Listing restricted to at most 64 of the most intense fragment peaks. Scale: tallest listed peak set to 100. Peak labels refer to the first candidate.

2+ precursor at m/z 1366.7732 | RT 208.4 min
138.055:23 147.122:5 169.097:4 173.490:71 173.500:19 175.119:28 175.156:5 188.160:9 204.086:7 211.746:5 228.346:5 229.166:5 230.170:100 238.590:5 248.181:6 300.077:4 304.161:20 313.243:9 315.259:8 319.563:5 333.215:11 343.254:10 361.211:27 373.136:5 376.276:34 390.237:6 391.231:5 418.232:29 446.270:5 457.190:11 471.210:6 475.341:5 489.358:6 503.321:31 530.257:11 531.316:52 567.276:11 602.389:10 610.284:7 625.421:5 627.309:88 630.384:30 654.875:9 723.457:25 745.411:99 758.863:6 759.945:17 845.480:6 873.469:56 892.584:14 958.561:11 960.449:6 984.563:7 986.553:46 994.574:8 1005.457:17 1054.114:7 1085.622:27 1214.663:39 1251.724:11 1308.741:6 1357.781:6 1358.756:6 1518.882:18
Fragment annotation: 230.170 (tag ion); 745.411 (b5); 627.309 (y5); 873.469 (b6); 531.316 (b3); 986.553 (b7); 1214.663 (b9); 503.321 (a3); 630.384 (b4); 418.232 (b2); 175.119 (y1); 1085.622 (b8); 361.211 (b1); 304.161 (y2); 1518.882 (y12); 759.945 (y12 2+); 530.257 (y4); 333.215 (a1); 1251.724 (y9); 958.561 (a7); 602.389 (a4); 654.875 (y10 2+); 994.574 (y16 2+); 984.563 (y6); 610.284 (y5-NH3); 390.237 (a2); 1308.741 (y10); 845.480 (a6); 625.421 (int PGLK[TMT6plex])
Potential peptides:
1. [TMT6plex]-MGLVDQLVEPLGPGLK[TMT6plex]PPEER - near certain, 99%
Molecular formula: C117[13C]8H208N28[15N]2O35S
Theoretical neutral mass: 2731.5348 Da
Bonds covered: 16 of 20
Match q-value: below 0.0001
Measured neutral mass: 2731.532 Da
Residues the ladder does not order: P10-L11, P13-L15, P18-E19

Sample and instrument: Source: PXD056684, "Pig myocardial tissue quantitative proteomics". Sample origin: Sus scrofa domesticus. The sample: strain: Large White; material: myocardial tissue. Enzymatic digestion was performed using trypsin. MS2 spectra: HCD, acquired on Orbitrap Fusion.